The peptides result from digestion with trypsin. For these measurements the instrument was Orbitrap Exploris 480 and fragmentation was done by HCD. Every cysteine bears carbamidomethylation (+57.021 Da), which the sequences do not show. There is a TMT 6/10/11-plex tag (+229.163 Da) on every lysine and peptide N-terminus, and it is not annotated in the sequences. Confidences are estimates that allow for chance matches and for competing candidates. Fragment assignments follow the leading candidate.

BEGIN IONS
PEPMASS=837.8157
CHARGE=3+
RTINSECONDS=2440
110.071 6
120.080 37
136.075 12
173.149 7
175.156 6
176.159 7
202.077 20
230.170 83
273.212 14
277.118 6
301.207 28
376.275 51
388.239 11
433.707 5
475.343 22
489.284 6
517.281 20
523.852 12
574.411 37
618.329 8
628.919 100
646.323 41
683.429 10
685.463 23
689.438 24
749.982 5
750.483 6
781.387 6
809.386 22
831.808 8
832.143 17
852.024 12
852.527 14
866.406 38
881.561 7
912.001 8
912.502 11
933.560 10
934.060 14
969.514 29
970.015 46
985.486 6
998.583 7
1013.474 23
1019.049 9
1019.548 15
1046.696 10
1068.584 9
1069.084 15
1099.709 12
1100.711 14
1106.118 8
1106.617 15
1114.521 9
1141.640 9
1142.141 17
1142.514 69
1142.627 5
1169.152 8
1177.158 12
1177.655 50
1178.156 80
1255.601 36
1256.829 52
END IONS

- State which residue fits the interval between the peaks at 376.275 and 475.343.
  They sit 99.068 apart, and that matches valine (V) (residue mass 99.068).

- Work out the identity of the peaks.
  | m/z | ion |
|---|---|
| 120.080 | immonium F |
| 136.075 | immonium Y |
| 230.170 | cleaved tag |
| 273.212 | a1 |
| 277.118 | int FE |
| 301.207 | b1 |
| 376.275 | y1 |
| 388.239 | b2 |
| 475.343 | y2 |
| 489.284 | a3 |
| 517.281 | b3 |
| 523.852 | y5^2 |
| 574.411 | y3 |
| 618.329 | a4 |
| 628.919 | y7^2 |
| 646.323 | b4 |
| 683.429 | int PLKD |
| 685.463 | y8^2 |
| 689.438 | y4 |
| 749.982 | y9^2 |
| 750.483 | y9^2 13C |
| 781.387 | a5 |
| 809.386 | b5 |
| 831.808 | precursor-H2O^3 |
| 832.143 | precursor-NH3^3 |
| 852.024 | y11^2 |
| 852.527 | y11^2 13C |
| 866.406 | b6 |
| 881.561 | int PLKDVV |
| 912.001 | b12^2 |
| 912.502 | b12^2 13C |
| 933.560 | y12^2 |
| 934.060 | y12^2 13C |
| 969.514 | b13^2 |
| 970.015 | b13^2 13C |
| 985.486 | a7 |
| 1013.474 | b7 |
| 1019.049 | b14^2 |
| 1019.548 | b14^2 13C |
| 1046.696 | y5 |
| 1068.584 | b15^2 |
| 1069.084 | b15^2 13C |
| 1106.118 | y15^2 |
| 1106.617 | y15^2 13C |
| 1114.521 | a8 |
| 1142.514 | b8 |
| 1255.601 | b9 |
| 1256.829 | y7 |

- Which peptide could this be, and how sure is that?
  ASEEYGFEIPLKDVVK
Certainty: 99%
Other candidates: none close

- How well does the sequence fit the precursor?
  +0.5 ppm, based on a calculated m/z of 837.8153.

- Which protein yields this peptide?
  6-phosphogluconate dehydrogenase, decarboxylating (gndA, A0A411DHH8, Chryseobacterium indologenes), residues 344 to 359.